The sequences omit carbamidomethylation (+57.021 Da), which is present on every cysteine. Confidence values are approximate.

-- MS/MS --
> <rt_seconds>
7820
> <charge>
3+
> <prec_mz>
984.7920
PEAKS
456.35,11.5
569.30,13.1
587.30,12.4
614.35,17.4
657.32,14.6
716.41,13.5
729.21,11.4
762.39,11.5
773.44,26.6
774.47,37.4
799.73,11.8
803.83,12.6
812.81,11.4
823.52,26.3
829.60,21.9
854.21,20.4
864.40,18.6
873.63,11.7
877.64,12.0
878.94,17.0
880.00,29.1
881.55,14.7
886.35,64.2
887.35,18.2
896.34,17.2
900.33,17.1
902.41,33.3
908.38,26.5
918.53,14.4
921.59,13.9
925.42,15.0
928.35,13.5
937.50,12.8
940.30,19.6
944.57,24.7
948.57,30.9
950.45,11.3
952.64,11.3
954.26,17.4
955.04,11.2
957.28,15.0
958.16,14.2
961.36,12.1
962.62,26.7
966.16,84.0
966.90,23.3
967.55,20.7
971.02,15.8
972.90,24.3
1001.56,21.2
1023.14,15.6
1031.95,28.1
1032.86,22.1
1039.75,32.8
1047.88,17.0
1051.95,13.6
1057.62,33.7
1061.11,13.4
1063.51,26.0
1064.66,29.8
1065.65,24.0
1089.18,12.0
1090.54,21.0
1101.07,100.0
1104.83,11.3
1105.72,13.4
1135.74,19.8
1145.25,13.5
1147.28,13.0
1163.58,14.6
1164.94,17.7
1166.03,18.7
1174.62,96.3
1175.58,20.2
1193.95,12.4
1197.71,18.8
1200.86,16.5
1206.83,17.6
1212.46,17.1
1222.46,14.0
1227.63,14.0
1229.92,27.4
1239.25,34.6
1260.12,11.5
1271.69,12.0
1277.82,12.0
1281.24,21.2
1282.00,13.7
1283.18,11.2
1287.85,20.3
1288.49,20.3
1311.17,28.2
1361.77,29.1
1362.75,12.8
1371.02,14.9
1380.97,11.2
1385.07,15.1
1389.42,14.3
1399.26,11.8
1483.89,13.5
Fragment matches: y_20^2 = 1101.07 | y_21^2 = 1174.62 | y_8 = 886.35 | y_22^2 = 1239.25 | y_19^2 = 1057.62 | y_25^2 = 1361.77 | y_24^2 = 1311.17 | y_7 or b_15^2 = 773.44 | b_9-18 or y_25^3 = 908.38 | y_14^2 = 829.60 | y_9 = 1001.56 | b_20^2 = 1090.54 | y_8 iso1 = 887.35 | y_17^2 = 957.28 | y_5 = 587.30 | y_4 = 456.35
Hits:
* ETTGSEFSSNLAAHIDQYDIDAMTGIR[+10.0083] | 99%
Molecular formula: C118[13C]6H192N30[15N]4O47S
Calculated mass: 2951.3482 Da
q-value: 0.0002
Neutral mass: 2951.354 Da
Order not shown by the fragments: E1-T2, G4-S5, S9-N10, L11-A13, H14-Y18, D21-A22, T24-R27

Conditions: The analysed material came from Staphylococcus aureus subsp. aureus str. Newman. Proteolysis: trypsin. The peptide ions were fragmented by CID. Fragment tolerance: 0.5 m/z.